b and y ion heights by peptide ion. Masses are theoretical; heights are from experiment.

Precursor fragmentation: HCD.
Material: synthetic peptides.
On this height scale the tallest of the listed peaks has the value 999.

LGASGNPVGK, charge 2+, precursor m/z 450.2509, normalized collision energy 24
147.113	162	y1
171.113	792	b2
204.134	210	y2
242.150	304	b3
329.182	121	b4
329.680	23	y7++
365.198	254	y8++
386.203	27	b5
393.709	108	y9++
400.255	181	y4
500.246	109	b6
514.298	45	y5
571.320	373	y6
597.299	45	b7
658.352	704	y7
696.367	87	b8
729.389	588	y8
786.410	999	y9

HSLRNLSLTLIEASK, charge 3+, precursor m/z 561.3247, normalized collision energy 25
147.113	282	y1
225.098	186	b2
234.145	283	y2
247.645	15	b4++
304.667	49	b5++
305.182	285	y3
330.700	19	y6++
338.182	14	b3
361.209	188	b6++
381.224	46	y7++
404.725	304	b7++
434.225	118	y4
437.766	19	y8++
461.267	361	b8++
511.791	522	b9++
547.309	368	y5
568.333	586	b10++
624.875	252	b11++
660.393	218	y6
672.896	23	y12++
689.396	441	b12++
721.410	34	b6
724.915	173	b13++
729.438	383	y13++
761.440	343	y7
768.431	85	b14++
772.954	999	y14++
808.442	74	b7
874.524	128	y8
921.526	65	b8
961.556	65	y9
1022.574	38	b9
1135.658	52	b10

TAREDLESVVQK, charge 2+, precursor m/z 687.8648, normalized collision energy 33
147.113	393	y1
173.092	29	b2
275.171	431	y2
329.193	43	b3
374.240	289	y3
408.198	52	b7++
451.714	136	b8++
458.236	23	b4
473.308	37	y4
501.249	57	b9++
550.783	27	b10++
560.340	104	y5
573.263	230	b5
601.822	16	y10++
614.812	10	b11++
686.347	83	b6
689.383	25	y6
802.467	63	y7
815.389	259	b7
902.421	525	b8
917.494	27	y8
1001.490	999	b9
1046.536	25	y9
1100.558	867	b10
1228.617	270	b11

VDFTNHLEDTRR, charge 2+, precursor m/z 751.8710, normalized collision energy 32
175.119	308	y1
215.103	31	b2
331.220	11	y2
362.171	24	b3
432.268	220	y3
463.219	18	b4
463.744	91	y7++
520.765	55	y8++
547.295	53	y4
571.289	60	y9++
577.262	14	b5
644.823	999	y10++
664.815	9	b11++
676.337	39	y5
702.337	60	y11++
714.321	73	b6
789.421	43	y6
827.405	56	b7
926.480	18	y7
956.447	43	b8
1071.474	117	b9
1172.522	8	b10
1328.623	59	b11

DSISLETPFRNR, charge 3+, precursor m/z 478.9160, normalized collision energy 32
175.119	30	y1
203.066	53	b2
289.162	10	y2
316.150	5	b3
345.196	26	y5++
395.720	103	y6++
403.182	8	b4
460.241	74	y7++
516.783	161	y8++
560.299	999	y9++
616.841	217	y10++
660.357	14	y11++
689.384	22	y5
790.432	7	y6
919.474	9	y7

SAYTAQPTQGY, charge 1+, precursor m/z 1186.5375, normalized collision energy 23
322.140	8	b3
367.161	16	y3
423.187	20	b4
468.209	6	y4
494.225	41	b5
565.262	999	y5
622.283	140	b6
693.320	129	y6
719.336	17	b7
764.357	38	y7
820.384	36	b8
865.405	37	y8
948.442	114	b9
1005.464	53	b10
1028.468	37	y9

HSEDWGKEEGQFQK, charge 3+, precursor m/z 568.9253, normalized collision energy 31
147.113	534	y1
225.098	427	b2
275.171	178	y2
354.141	71	b3
422.240	220	y3
469.168	999	b4
485.207	233	b8++
497.254	187	y8++
525.764	134	y9++
549.728	131	b9++
578.239	86	b10++
607.320	461	y5
618.804	847	y10++
642.268	246	b11++
676.318	74	y11++
712.269	626	b6
715.802	194	b12++
736.362	491	y6
740.839	111	y12++
779.831	113	b13++
784.355	601	y13++
840.363	132	b7
865.405	758	y7
969.406	38	b8
993.500	93	y8
1050.521	129	y9
1098.449	38	b9

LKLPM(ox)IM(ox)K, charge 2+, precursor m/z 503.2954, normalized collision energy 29
147.113	51	y1
242.186	545	b2
294.148	56	y2
326.164	45	y5++
355.270	404	b3
382.706	38	y6++
407.232	63	y3
446.753	235	y7++
452.323	4	b4
554.268	42	y4
599.359	14	b5
651.320	999	y5
712.443	14	b6
764.404	689	y6
859.478	13	b7
892.499	35	y7

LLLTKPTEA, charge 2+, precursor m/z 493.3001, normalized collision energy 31
219.098	46	y2
227.175	678	b2
320.145	47	y3
340.259	35	b3
380.216	20	y7++
417.198	999	y4
441.307	24	b4
545.293	282	y5
646.341	388	y6
759.425	967	y7
767.503	12	b7
872.509	172	y8
896.545	16	b8

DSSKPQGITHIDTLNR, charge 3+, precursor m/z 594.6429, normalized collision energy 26
434.735	159	y7++
485.259	129	y8++
503.294	90	y4
526.262	205	b10++
570.312	26	y10++
582.804	135	b11++
618.321	283	y5
640.318	84	b12++
682.868	999	y12++
690.841	34	b13++
731.405	208	y6
746.915	34	y13++
790.431	83	y14++
813.410	25	b8
868.464	80	y7
914.458	89	b9
969.511	64	y8

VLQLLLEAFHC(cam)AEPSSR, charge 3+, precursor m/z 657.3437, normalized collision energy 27
175.119	26	y1
213.160	400	b2
223.622	17	y4++
262.151	10	y2
341.218	515	b3
349.183	12	y3
403.677	6	y7++
446.236	363	y4
454.302	173	b4
472.206	200	y8++
545.740	105	y9++
567.386	95	b5
575.278	70	y5
645.780	468	y11++
680.471	28	b6
702.322	968	y12++
758.864	974	y13++
806.346	183	y7
809.513	8	b7
815.406	999	y14++
879.436	776	y15++
935.978	110	y16++
943.405	140	y8
1090.474	64	y9
1161.511	47	y10
1290.553	40	y11
1403.637	19	y12
1516.721	10	y13

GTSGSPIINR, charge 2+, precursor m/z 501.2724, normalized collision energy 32
159.076	504	b2
175.119	238	y1
289.162	74	y2
306.695	299	y5++
390.162	29	b5
402.246	188	y3
515.330	72	y4
612.383	999	y5
699.415	140	y6
756.436	302	y7
843.468	585	y8